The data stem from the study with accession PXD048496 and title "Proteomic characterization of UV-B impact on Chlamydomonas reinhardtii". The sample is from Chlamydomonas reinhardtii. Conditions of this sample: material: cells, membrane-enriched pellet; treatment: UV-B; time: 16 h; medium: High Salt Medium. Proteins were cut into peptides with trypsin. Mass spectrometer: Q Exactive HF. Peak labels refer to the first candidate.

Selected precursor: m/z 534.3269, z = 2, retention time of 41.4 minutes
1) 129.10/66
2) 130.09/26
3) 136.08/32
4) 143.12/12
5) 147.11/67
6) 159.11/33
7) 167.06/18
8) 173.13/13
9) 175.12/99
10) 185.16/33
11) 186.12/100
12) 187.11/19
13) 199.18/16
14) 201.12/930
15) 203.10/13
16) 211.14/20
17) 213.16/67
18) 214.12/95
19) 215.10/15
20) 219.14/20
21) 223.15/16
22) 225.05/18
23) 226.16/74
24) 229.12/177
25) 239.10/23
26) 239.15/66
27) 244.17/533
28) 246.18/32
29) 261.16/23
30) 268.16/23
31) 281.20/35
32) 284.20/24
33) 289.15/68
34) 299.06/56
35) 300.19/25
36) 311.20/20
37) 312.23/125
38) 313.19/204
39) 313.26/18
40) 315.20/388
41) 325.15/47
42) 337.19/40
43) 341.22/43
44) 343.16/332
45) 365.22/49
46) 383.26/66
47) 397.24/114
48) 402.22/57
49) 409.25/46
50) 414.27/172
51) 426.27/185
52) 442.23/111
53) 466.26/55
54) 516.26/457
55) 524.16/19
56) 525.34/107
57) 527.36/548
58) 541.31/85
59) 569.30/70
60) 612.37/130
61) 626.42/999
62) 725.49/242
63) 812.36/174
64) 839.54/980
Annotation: 147.11: y1 +K, 244.17: y2 +P, 315.20: y3 +A, 414.27: y4 +V, 527.36: y5 +L, 626.42: y6 +V, 725.49: y7 +V, 839.54: y8 +N, 229.12: b2 +DI, 343.16: b3 +N, 442.23: b4 +V, 129.10: y1-H2O, 130.09: y1-NH3, 226.16: y2-H2O, 397.24: y4-NH3, 325.15: b3-H2O, 201.12: a2, 185.16: int. VL-CO, 186.12: int. NV-CO, 213.16: int. VL, 214.12: int. NV, 268.16: int. VAP, 284.20: int. LVA, 312.23: int. VVL, 313.19: int. NVV, 383.26: int. VLVA, 426.27: int. INVV
Proposed peptides:
#1 DINVVLVAPK, 99%
Mass error: +0.6 ppm
Bond coverage: 8 of 9
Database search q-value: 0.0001
Taxon: Chlamydomonas reinhardtii
Observed mass: 1066.639 Da
Residues the ladder does not order: D1-I2